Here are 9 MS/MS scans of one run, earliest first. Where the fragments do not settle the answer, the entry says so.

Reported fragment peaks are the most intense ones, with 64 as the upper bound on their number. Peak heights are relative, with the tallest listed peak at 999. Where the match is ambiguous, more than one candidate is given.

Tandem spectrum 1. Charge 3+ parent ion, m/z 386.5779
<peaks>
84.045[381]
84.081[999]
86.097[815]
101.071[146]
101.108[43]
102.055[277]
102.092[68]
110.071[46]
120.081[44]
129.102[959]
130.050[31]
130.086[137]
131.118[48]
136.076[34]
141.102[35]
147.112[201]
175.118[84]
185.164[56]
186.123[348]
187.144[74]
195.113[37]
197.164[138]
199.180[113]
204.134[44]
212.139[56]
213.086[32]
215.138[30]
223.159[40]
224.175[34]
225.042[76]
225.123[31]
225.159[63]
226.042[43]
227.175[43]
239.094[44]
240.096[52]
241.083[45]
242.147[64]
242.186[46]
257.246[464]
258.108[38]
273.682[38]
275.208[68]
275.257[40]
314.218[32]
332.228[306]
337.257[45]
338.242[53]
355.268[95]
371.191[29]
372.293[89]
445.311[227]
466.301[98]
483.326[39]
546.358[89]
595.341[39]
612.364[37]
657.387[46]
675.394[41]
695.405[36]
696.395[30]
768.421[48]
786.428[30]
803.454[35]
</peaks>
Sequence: KLLQETLGKK
Assignment confidence: very high, 99%
Explained intensity: 70%
Order not shown by the fragments: K1-L2
Peaks accounted for: E-H2O immonium at 84.05; K-NH3 immonium at 84.08; L/I immonium at 86.10; Q immonium at 101.07; a1 at 101.11; E immonium at 102.06; y1-H2O at 129.10; y1-NH3 at 130.09; y1 at 147.11; y4(2+) at 223.16; b2-H2O at 224.18; b2-NH3 at 225.16; b2 at 242.19; y5(2+) at 273.68; y2 at 275.21; y3-H2O at 314.22; y3 at 332.23; b3-H2O at 337.26; b3-NH3 at 338.24; b3 at 355.27; internal-LQE at 371.19; y4 at 445.31; b4-NH3 at 466.30; b4 at 483.33; y5 at 546.36; b5-NH3 at 595.34; b5 at 612.36; y6-H2O at 657.39; y6 at 675.39; b6-H2O at 695.41; b6-NH3 at 696.40; y7-NH3 at 786.43; y7 at 803.45

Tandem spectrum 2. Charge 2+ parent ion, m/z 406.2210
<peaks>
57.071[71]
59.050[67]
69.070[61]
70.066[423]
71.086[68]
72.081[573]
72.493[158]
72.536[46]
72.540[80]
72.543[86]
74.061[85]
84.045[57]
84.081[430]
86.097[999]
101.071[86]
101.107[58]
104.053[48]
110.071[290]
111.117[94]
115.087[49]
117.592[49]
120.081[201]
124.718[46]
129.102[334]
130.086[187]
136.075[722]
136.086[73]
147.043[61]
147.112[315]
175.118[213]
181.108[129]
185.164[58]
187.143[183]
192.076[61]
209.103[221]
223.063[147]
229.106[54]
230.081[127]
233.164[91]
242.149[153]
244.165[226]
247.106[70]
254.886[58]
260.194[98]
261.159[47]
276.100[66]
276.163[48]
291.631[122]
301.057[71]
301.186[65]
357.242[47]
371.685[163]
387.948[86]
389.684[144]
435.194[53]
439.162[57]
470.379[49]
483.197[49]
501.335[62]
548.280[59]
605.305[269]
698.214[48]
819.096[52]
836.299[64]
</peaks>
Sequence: YM[Oxidation]GAILK
Assignment confidence: high, 95%
Explained intensity: 39%
Order not shown by the fragments: Y1-M2, G3-A4
Peaks accounted for: K-NH3 immonium at 84.08; L/I immonium at 86.10; K immonium at 101.11; M immonium at 104.05; y1-H2O at 129.10; y1-NH3 at 130.09; Y immonium at 136.08; y1 at 147.11; internal-GAI at 242.15; b2-CH4SO at 247.11; y2 at 260.19; internal-M[Oxidation]GA at 276.10; b4 at 439.16; y5 at 501.34

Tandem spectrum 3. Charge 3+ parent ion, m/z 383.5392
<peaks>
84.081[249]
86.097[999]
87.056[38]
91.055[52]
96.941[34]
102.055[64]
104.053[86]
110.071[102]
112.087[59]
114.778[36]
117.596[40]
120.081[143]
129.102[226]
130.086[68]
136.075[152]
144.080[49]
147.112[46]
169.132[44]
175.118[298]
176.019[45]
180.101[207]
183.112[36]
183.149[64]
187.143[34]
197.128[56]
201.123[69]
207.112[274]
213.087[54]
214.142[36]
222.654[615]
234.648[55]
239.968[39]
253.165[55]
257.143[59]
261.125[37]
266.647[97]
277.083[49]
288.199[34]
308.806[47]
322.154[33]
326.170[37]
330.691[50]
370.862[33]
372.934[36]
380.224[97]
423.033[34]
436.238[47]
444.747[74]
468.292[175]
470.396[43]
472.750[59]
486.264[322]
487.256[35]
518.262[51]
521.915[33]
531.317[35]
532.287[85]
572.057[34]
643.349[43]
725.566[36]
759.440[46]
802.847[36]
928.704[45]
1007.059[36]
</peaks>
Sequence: IM[Oxidation]EVTDLRR
Assignment confidence: very high, 99%
Explained intensity: 47%
Order not shown by the fragments: T5-D6, L7-R8
Peaks accounted for: L/I immonium at 86.10; E immonium at 102.06; M immonium at 104.05; R-NH3 immonium at 112.09; y1 at 175.12; b2-CH4SO at 197.13; y3-NH3(2+) at 214.14; y3(2+) at 222.65; b2 at 261.13; b3-CH4SO at 326.17; y5(2+) at 330.69; y6(2+) at 380.22; y7(2+) at 444.75; y8-CH4SO(2+) at 486.26; y8(2+) at 518.26; y5-NH3 at 643.35; y6 at 759.44

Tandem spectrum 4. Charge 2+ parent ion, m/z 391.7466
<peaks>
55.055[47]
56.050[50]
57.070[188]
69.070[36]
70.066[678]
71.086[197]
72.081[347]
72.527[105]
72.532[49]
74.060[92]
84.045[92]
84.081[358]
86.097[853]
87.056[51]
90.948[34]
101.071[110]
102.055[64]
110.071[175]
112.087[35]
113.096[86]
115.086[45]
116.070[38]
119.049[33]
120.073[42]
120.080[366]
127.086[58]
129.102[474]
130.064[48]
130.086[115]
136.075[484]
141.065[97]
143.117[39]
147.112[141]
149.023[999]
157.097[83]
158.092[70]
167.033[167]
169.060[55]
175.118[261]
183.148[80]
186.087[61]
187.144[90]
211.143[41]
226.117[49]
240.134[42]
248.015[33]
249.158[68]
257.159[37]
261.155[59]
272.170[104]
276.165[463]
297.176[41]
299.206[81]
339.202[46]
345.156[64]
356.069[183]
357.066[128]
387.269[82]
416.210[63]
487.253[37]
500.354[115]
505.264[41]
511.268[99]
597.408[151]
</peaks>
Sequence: ANPLLVR
Assignment confidence: high, 95%
Explained intensity: 30%
Order not shown by the fragments: A1-N2, L5-V6
Peaks accounted for: P immonium at 70.07; V immonium at 72.08; L/I immonium at 86.10; N immonium at 87.06; R-NH3 immonium at 112.09; a2 at 158.09; b2-NH3 at 169.06; y1 at 175.12; b2 at 186.09; y2-NH3 at 257.16; y5(2+) at 299.21; y3 at 387.27; y4 at 500.35; y5 at 597.41

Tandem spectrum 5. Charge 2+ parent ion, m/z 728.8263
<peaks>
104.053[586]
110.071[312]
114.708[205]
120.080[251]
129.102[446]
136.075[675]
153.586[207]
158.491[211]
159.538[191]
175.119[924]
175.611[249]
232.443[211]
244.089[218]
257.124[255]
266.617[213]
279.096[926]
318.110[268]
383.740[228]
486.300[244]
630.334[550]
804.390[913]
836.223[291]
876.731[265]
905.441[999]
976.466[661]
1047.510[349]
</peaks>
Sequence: YDMAATSSPVMQR
Assignment confidence: very high, 99%
Explained intensity: 63%
Order not shown by the fragments: Y1-D2, P9-Q12
Peaks accounted for: M immonium at 104.05; Y immonium at 136.08; y1 at 175.12; b2 at 279.10; internal-DMA at 318.11; y5 at 630.33; y7 at 804.39; y8 at 905.44; y9 at 976.47; y10 at 1047.51

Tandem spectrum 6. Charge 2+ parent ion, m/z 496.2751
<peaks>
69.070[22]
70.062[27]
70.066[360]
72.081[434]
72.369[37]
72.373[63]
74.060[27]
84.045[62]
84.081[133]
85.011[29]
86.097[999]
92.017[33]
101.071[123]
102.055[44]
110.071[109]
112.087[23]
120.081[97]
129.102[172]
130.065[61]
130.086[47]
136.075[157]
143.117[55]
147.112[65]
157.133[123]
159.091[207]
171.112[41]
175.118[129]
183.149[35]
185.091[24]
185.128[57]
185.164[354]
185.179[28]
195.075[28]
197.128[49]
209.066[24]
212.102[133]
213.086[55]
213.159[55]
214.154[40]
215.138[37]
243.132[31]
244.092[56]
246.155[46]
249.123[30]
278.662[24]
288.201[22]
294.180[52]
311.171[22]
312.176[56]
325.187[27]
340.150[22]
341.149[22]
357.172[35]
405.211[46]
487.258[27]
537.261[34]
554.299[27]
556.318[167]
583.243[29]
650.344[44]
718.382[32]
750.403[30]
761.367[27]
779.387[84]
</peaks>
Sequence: VIEIDQFK
Assignment confidence: very high, 99%
Explained intensity: 54%
Order not shown by the fragments: V1-I2, D5-Q6
Peaks accounted for: V immonium at 72.08; E-H2O immonium at 84.05; K-NH3 immonium at 84.08; L/I immonium at 86.10; Q immonium at 101.07; E immonium at 102.06; F immonium at 120.08; y1-H2O at 129.10; y1-NH3 at 130.09; y1 at 147.11; a2 at 185.16; b2 at 213.16; internal-IE-CO at 215.14; internal-IE at 243.13; internal-DQ at 244.09; y2 at 294.18; internal-IDQ at 357.17; y3-NH3 at 405.21; y4 at 537.26; y5 at 650.34; y6 at 779.39

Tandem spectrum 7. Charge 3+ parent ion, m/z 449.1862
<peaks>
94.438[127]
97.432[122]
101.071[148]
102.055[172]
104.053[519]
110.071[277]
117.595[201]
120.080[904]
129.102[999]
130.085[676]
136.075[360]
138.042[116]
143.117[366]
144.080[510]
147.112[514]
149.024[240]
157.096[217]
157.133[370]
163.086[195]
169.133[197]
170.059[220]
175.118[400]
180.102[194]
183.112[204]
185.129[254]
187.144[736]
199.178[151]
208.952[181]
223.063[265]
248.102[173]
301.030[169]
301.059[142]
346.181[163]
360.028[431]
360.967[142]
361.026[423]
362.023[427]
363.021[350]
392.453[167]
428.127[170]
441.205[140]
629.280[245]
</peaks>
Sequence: no confident match

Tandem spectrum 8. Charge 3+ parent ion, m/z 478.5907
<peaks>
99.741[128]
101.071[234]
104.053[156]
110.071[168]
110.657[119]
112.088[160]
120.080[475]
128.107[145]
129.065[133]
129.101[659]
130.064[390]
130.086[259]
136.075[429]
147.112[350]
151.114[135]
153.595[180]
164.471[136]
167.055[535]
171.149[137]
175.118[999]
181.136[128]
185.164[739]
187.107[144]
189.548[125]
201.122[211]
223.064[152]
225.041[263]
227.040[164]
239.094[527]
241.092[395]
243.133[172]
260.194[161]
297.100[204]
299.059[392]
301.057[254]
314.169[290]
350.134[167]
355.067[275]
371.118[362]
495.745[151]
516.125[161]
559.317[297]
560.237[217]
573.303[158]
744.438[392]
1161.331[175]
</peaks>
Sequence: unidentified

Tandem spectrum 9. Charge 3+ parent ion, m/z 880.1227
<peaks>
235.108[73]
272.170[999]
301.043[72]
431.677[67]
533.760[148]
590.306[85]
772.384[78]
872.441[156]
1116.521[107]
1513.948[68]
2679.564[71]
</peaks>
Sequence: KPAAESTSPQSLVLLDEPVTSTDPR
Assignment confidence: low, 60%
Peaks accounted for: y2 at 272.17; b11-H2O(2+) at 533.76; b12-H2O(2+) at 590.31; b8 at 772.38; y8 at 872.44; y10 at 1116.52

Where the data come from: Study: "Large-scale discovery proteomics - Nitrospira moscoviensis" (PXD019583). Derived from Nitrospira moscoviensis. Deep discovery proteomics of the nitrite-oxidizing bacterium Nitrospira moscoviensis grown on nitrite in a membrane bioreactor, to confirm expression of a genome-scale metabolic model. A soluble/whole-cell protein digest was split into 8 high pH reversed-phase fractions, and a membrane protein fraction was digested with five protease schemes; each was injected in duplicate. Sample details: run type: fraction series; strain: M-1; genome: NZ_CP011801.1; material: cells; medium: NOB mineral salts medium with nitrite; setting: membrane bioreactor, steady state; extract: soluble protein fraction, high pH reversed-phase fractionated; fraction: high pH fraction 4. The protease used was trypsin. Tandem mass spectra were obtained on Q Exactive.